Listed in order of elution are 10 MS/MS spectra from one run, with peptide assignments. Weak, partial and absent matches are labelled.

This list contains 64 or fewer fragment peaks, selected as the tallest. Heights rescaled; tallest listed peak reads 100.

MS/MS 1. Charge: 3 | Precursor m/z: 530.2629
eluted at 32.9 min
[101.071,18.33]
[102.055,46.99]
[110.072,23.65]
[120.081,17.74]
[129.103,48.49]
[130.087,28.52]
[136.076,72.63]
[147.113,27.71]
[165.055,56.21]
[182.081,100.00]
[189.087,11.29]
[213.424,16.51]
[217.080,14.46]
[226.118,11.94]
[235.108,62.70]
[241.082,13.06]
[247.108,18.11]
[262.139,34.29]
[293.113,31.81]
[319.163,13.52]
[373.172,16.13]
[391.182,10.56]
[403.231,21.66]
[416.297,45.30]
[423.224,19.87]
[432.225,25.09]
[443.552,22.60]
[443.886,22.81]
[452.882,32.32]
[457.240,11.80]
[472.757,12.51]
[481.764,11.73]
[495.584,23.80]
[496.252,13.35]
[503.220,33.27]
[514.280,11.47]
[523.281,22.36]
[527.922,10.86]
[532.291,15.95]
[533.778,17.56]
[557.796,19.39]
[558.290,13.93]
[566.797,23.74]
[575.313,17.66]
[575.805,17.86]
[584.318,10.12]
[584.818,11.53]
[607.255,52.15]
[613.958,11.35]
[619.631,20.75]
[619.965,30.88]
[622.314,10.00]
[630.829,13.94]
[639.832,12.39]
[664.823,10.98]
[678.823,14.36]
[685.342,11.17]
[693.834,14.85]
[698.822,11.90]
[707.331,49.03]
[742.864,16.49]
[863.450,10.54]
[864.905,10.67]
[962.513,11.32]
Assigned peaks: [(182.081, "y1 +Y"), (863.450, "b8"), (432.225, "b8(2+)"), (962.513, "b9 +V"), (481.764, "b9(2+)"), (532.291, "b10(2+) +T"), (575.805, "b11(2+) +S"), (639.832, "b12(2+) +Q"), (293.113, "y2-18"), (423.224, "b8-18(2+)"), (472.757, "b9-18(2+)"), (523.281, "b10-18(2+)"), (566.797, "b11-18(2+)"), (630.829, "b12-18(2+)"), (102.055, "a1"), (101.071, "immonium Q"), (110.072, "immonium H"), (136.076, "immonium Y")]
Rank 1: EAAAHRVQVTSQEY - 80%

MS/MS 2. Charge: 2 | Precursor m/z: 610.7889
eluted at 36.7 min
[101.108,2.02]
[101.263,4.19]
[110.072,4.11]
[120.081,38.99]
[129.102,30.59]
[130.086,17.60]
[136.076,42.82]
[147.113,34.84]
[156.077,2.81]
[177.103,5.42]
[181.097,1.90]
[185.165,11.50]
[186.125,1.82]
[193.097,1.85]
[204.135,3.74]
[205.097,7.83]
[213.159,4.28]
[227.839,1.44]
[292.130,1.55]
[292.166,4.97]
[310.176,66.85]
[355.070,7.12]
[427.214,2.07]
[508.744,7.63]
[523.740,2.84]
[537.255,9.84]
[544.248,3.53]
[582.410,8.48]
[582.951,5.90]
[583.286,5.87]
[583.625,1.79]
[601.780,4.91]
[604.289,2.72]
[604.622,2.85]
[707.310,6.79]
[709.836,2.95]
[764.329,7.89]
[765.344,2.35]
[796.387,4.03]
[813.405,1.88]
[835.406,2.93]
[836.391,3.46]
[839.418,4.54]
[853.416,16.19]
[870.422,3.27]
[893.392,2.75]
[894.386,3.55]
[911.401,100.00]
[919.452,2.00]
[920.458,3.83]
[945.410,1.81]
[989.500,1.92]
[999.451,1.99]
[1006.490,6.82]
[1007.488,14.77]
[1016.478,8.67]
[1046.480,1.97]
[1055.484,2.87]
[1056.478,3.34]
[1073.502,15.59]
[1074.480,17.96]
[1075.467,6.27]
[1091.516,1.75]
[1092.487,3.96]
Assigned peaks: [(147.113, "y1 +K"), (310.176, "y2 +Y"), (853.416, "y8"), (427.214, "y8(2+)"), (1016.478, "y9 +Y"), (508.744, "y9(2+)"), (1073.502, "y10 +G"), (537.255, "y10(2+)"), (205.097, "b2 +FG"), (911.401, "b9"), (129.102, "y1-18"), (130.086, "y1-17"), (292.166, "y2-18"), (835.406, "y8-18"), (836.391, "y8-17"), (999.451, "y9-17"), (1055.484, "y10-18"), (1056.478, "y10-17"), (893.392, "b9-18"), (177.103, "a2"), (601.780, "p-18(2+)"), (101.108, "immonium K"), (120.081, "immonium F"), (136.076, "immonium Y")]
Rank 1: FGYGGRASDYK - 99%
Modified residues: none; Formula: C55H77N15O17; Theoretical neutral mass: 1219.5622 Da; Mass error: +0.9 ppm; Termini: one end was not made by the enzyme

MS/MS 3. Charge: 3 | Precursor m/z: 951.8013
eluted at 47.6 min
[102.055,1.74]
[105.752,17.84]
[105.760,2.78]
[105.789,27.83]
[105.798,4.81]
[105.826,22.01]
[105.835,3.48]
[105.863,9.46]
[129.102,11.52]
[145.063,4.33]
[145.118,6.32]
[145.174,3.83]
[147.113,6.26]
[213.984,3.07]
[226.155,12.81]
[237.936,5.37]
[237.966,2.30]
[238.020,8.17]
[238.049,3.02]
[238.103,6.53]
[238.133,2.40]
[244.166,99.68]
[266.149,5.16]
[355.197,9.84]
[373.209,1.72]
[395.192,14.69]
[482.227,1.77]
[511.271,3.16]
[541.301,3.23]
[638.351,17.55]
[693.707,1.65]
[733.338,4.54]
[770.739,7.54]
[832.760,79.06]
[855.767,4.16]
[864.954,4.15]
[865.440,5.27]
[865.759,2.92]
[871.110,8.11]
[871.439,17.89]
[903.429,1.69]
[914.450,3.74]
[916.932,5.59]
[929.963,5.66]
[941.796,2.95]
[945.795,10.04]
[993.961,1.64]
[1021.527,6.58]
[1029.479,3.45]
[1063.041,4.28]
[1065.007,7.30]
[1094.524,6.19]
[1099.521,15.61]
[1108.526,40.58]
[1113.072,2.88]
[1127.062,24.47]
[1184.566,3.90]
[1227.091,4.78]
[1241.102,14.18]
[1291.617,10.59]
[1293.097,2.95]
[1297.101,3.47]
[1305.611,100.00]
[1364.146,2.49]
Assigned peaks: no ion series assigned
Rank 1: none found

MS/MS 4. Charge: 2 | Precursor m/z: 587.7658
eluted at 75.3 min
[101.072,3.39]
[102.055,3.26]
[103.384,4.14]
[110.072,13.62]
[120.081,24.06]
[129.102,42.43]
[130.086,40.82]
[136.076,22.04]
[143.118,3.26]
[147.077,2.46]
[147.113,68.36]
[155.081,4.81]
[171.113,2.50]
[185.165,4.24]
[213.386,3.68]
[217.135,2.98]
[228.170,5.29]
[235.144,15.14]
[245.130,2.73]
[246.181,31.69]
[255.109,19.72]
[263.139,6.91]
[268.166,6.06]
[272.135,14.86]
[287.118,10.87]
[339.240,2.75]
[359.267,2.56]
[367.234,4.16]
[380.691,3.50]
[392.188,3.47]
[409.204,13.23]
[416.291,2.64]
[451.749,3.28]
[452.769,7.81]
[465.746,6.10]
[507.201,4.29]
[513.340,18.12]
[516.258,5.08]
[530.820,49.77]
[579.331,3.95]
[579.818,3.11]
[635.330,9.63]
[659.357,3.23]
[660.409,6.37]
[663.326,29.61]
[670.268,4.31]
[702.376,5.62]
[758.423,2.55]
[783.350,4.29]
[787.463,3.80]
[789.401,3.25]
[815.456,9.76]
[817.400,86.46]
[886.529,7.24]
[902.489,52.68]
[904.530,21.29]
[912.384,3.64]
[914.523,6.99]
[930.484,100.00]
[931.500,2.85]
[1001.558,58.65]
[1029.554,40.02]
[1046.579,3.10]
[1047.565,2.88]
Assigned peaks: [(287.118, "y2 +HM"), (507.201, "y4 +GY"), (670.268, "y5 +Y"), (783.350, "y6 +I"), (912.384, "y7 +E"), (263.139, "b2 +VY"), (392.188, "b3 +E"), (245.130, "b2-18"), (235.144, "a2"), (102.055, "immonium E"), (110.072, "immonium H"), (136.076, "immonium Y")]
Rank 1: VYEIYGYHM - 70%

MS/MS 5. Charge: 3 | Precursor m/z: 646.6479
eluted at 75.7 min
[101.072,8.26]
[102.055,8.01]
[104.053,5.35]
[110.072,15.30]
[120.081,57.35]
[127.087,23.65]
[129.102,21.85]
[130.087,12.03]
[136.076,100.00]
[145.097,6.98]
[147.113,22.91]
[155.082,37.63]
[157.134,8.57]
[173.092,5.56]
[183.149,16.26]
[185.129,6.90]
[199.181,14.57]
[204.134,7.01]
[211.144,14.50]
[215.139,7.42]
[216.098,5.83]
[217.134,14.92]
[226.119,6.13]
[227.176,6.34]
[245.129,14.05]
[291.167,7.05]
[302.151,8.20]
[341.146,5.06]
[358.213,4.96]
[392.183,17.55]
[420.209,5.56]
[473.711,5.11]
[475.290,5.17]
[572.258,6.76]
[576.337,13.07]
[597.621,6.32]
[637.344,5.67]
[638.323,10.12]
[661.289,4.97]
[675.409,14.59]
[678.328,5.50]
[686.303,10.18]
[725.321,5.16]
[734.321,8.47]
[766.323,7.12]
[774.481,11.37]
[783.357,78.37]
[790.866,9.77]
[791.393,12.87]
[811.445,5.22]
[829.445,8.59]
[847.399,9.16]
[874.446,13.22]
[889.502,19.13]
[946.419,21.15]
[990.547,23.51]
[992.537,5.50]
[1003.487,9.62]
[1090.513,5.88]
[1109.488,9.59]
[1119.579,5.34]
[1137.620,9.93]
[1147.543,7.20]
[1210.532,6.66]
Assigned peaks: [(572.258, "y4"), (686.303, "y5 +N"), (783.357, "y6 +P"), (392.183, "y6(2+)"), (946.419, "y7 +Y"), (473.711, "y7(2+)"), (1109.488, "y8 +Y"), (1210.532, "y9 +T"), (734.321, "y11(2+) +EQ"), (790.866, "y12(2+) +I"), (847.399, "y13(2+) +L"), (597.621, "y14(3+) +P"), (245.129, "b2 +FP"), (358.213, "b3 +L"), (829.445, "b7"), (766.323, "y6-17"), (661.289, "y10-17(2+)"), (725.321, "y11-18(2+)"), (217.134, "a2"), (183.149, "int. PL-28"), (199.181, "int. LI-28"), (211.144, "int. PL"), (227.176, "int. LI"), (101.072, "immonium Q"), (102.055, "immonium E"), (104.053, "immonium M"), (110.072, "immonium H"), (120.081, "immonium F"), (136.076, "immonium Y")]
Rank 1: FPLIEQTYYPNHREM - 99%
Modified residues: none; Formula: C89H128N22O25S; Theoretical neutral mass: 1936.9142 Da; Mass error: +4.0 ppm; Source protein: Synapsin-2 (Syn2, Q64332); Protein positions: 245-259; Termini: one end was not made by the enzyme

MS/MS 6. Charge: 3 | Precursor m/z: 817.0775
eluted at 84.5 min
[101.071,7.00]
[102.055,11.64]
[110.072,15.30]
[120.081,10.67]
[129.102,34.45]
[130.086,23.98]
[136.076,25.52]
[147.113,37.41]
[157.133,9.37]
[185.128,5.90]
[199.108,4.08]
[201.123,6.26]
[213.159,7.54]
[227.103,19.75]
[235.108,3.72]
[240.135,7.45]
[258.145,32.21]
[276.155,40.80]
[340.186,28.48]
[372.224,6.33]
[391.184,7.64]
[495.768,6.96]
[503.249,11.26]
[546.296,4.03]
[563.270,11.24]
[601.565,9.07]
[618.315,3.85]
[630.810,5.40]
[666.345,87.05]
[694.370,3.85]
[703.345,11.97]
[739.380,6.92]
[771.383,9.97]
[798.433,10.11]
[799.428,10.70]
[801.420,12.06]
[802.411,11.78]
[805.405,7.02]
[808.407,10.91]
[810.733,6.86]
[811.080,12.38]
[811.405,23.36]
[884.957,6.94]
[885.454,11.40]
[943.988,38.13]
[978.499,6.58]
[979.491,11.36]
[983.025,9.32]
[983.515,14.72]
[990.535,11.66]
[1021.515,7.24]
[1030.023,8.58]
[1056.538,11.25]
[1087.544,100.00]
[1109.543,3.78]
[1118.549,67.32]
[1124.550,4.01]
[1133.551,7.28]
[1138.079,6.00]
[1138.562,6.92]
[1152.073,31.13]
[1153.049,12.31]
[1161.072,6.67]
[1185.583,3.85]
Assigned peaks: [(147.113, "y1 +K"), (276.155, "y2 +E"), (391.184, "y3 +N(+0.98)"), (563.270, "y5 +AT"), (666.345, "y12(2+)"), (185.128, "b2 +AL"), (1118.549, "b9"), (694.370, "b11(2+) +LR"), (943.988, "b16(2+)"), (979.491, "b17(2+) +A"), (1030.023, "b18(2+) +T"), (1087.544, "b19(2+) +N(+0.98)"), (1152.073, "b20(2+) +E"), (129.102, "y1-18"), (130.086, "y1-17"), (258.145, "y2-18"), (978.499, "y17-17(2+)"), (1124.550, "y19-17(2+)"), (1021.515, "b18-17(2+)"), (157.133, "a2"), (811.080, "p-18(3+)"), (811.405, "p-17(3+)"), (101.071, "immonium Q"), (102.055, "immonium E"), (136.076, "immonium Y")]
Rank 1: ALYEQEIRDLRLAAEDATN(+0.98)EK - 90%
Modified residues: deamidation on N19; Formula: C104H169N29O39; Theoretical neutral mass: 2448.2132 Da; Mass error: -1.1 ppm; Source protein: Neurofilament light polypeptide (Nefl, P08551); Protein positions: 137-157

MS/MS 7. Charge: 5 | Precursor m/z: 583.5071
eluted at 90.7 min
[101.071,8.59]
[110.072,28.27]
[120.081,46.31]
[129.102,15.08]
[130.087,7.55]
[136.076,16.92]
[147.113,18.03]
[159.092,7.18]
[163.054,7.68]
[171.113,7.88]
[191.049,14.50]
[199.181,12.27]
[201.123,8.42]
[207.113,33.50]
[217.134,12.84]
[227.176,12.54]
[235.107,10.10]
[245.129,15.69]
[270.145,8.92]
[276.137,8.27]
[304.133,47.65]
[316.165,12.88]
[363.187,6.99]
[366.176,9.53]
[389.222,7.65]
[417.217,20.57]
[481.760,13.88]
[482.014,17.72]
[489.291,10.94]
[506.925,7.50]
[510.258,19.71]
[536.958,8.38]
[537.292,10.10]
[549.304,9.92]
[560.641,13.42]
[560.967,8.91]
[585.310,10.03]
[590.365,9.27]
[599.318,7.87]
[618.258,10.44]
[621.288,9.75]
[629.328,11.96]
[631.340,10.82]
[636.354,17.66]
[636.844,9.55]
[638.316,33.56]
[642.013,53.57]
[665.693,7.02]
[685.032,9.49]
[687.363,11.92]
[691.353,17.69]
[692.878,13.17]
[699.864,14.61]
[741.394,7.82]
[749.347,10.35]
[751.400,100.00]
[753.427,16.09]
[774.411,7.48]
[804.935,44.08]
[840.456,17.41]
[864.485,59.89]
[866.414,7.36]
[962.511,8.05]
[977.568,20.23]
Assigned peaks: [(147.113, "y1 +K"), (590.365, "y5"), (753.427, "y6 +Y"), (631.340, "y12(2+)"), (699.864, "y13(2+) +H"), (804.935, "y15(2+) +PL"), (536.958, "y15(3+)"), (840.456, "y16(2+) +A"), (560.641, "y16(3+)"), (962.511, "y18(2+) +PF"), (642.013, "y18(3+)"), (665.693, "y19(3+) +A"), (235.107, "b2 +SF"), (749.347, "b8"), (129.102, "y1-18"), (130.087, "y1-17"), (537.292, "y9-17(2+)"), (691.353, "y13-17(2+)"), (618.258, "b7-18"), (207.113, "a2"), (316.165, "int. APF"), (110.072, "immonium H"), (120.081, "immonium F"), (136.076, "immonium Y")]
Rank 1: SFGSADALLGAPFAPLHGGGSLHYSLSRK - 90%
Modified residues: none; Formula: C132H201N37O38; Theoretical neutral mass: 2912.4933 Da; Mass error: +2.0 ppm; Source protein: Neurofilament heavy polypeptide (Nefh, P19246); Protein positions: 3-31; Termini: one end was not made by the enzyme

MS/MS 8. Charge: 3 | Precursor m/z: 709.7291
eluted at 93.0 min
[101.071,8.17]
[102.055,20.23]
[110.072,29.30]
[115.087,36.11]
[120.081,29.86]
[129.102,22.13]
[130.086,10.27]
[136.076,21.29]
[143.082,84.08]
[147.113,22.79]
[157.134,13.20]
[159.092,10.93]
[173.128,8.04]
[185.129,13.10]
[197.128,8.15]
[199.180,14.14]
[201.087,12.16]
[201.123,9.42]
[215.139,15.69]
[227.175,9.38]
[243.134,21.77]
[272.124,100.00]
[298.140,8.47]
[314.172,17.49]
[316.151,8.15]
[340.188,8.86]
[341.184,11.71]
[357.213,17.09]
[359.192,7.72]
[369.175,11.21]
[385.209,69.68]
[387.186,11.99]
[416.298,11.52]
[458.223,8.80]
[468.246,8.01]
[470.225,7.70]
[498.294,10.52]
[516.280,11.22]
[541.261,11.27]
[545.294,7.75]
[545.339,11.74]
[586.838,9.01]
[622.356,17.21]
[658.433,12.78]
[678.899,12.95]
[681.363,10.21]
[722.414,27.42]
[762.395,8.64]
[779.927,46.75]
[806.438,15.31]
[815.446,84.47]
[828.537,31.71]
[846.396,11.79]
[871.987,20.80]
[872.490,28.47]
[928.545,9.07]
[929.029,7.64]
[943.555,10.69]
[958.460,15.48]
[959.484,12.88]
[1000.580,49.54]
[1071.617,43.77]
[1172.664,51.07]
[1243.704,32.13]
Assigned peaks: [(147.113, "y1 +K"), (416.298, "y3 +LR"), (545.339, "y4 +E"), (828.537, "y7 +GLI"), (943.555, "y8 +D"), (1000.580, "y9 +G"), (1071.617, "y10 +A"), (1172.664, "y11 +T"), (586.838, "y11(2+)"), (1243.704, "y12 +A"), (622.356, "y12(2+)"), (678.899, "y13(2+) +L"), (722.414, "y14(2+) +S"), (779.927, "y15(2+) +N(+0.98)"), (815.446, "y16(2+) +A"), (871.987, "y17(2+) +I"), (143.082, "b2 +AA"), (272.124, "b3 +E"), (385.209, "b4 +L"), (498.294, "b5 +I"), (129.102, "y1-18"), (130.086, "y1-17"), (806.438, "y16-18(2+)"), (115.087, "a2"), (357.213, "a4"), (157.134, "int. IA-28"), (173.128, "int. SL-28"), (185.129, "int. IA"), (199.180, "int. LI-28"), (201.087, "int. AE"), (201.123, "int. SL"), (215.139, "int. EL-28"), (227.175, "int. LI"), (243.134, "int. EL"), (298.140, "int. N(+0.98)SL-18"), (314.172, "int. AEL"), (316.151, "int. N(+0.98)SL"), (387.186, "int. IAN(+0.98)S"), (102.055, "immonium E"), (872.490, "y17(2+) isotope")]
Rank 1: AAELIAN(+0.98)SLATAGDGLIELRK - 99%
Modified residues: deamidation on N7; Formula: C92H159N25O32; Theoretical neutral mass: 2126.1583 Da; Mass error: +3.4 ppm

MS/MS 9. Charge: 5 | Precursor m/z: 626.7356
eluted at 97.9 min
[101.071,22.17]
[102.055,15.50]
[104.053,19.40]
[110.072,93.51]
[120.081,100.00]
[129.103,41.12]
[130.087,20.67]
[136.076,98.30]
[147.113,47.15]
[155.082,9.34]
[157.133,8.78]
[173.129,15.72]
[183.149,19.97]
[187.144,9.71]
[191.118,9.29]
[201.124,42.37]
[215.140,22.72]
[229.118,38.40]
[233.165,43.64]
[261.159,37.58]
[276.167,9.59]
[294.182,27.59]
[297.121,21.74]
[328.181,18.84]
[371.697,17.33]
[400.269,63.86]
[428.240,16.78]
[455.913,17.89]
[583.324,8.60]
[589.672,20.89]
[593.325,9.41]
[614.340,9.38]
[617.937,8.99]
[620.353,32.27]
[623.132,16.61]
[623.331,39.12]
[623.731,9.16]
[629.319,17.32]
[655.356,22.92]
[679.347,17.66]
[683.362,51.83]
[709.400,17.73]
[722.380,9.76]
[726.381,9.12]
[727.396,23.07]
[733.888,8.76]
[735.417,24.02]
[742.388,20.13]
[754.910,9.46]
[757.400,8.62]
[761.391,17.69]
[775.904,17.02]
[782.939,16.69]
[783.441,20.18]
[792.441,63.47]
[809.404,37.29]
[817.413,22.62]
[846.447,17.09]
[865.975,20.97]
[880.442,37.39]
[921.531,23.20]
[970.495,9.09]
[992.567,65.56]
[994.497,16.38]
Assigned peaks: [(276.167, "y2 +TR"), (655.356, "y5 +HIE"), (328.181, "y5(2+)"), (742.388, "y6 +S"), (371.697, "y6(2+)"), (428.240, "y7(2+) +L"), (970.495, "y8 +D"), (683.362, "y13(2+)"), (455.913, "y13(3+)"), (733.888, "y14(2+) +T"), (614.340, "b11(2+)"), (754.910, "b14-18(2+)"), (623.132, "p-18(5+)"), (623.331, "p-17(5+)"), (102.055, "immonium E"), (110.072, "immonium H"), (136.076, "immonium Y")]
Rank 1: N(-17.03)SPLVSRLTLYDIAHTPGVAADLSHIETR - 30%

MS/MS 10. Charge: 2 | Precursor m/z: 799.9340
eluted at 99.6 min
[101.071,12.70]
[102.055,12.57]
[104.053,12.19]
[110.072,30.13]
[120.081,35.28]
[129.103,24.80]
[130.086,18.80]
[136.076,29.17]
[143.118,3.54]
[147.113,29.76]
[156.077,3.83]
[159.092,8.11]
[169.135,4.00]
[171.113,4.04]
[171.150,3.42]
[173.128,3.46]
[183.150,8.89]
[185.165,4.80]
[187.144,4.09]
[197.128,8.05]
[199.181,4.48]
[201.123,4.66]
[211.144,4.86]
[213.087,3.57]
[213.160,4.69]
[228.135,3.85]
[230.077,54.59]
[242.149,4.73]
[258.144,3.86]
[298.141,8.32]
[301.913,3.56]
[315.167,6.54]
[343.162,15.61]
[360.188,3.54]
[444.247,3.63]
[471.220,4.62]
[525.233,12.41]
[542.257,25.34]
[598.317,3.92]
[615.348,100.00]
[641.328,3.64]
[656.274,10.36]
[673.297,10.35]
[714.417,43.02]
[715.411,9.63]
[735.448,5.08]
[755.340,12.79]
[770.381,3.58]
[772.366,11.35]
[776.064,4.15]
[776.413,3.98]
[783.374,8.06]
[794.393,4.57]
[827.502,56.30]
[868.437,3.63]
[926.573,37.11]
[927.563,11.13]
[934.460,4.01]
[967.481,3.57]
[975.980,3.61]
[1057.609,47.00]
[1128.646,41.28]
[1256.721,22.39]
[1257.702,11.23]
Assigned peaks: [(615.348, "y5"), (714.417, "y6 +V"), (827.502, "y7 +I"), (926.573, "y8 +V"), (1057.609, "y9 +M"), (1128.646, "y10 +A"), (230.077, "b2 +DN"), (343.162, "b3 +I"), (471.220, "b4 +Q"), (542.257, "b5 +A"), (673.297, "b6 +M"), (772.366, "b7 +V"), (598.317, "y5-17"), (525.233, "b5-17"), (656.274, "b6-17"), (755.340, "b7-17"), (315.167, "a3"), (169.135, "int. VP-28"), (185.165, "int. VI-28"), (197.128, "int. VP"), (213.160, "int. VI"), (228.135, "int. NI"), (242.149, "int. IQ"), (101.071, "immonium Q"), (102.055, "immonium E"), (104.053, "immonium M")]
Rank 1: DNIQAMVIVPTREL - 99%
Modified residues: none; Formula: C69H119N19O22S; Theoretical neutral mass: 1597.8498 Da; Mass error: +2.3 ppm; Source protein: Probable ATP-dependent RNA helicase DDX6 (Ddx6, P54823); Protein positions: 163-176; Termini: one end was not made by the enzyme

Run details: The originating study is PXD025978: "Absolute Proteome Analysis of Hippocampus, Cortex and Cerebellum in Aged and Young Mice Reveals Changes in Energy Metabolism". Sample: Mus musculus. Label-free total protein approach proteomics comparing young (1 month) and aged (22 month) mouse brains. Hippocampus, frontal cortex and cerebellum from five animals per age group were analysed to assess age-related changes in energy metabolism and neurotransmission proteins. Sample details: strain: C57BL/10J; extract: SDS lysate, MED FASP LysC and trypsin digest. Enzyme: trypsin. Recorded with HCD fragmentation (instrument: Q Exactive HF).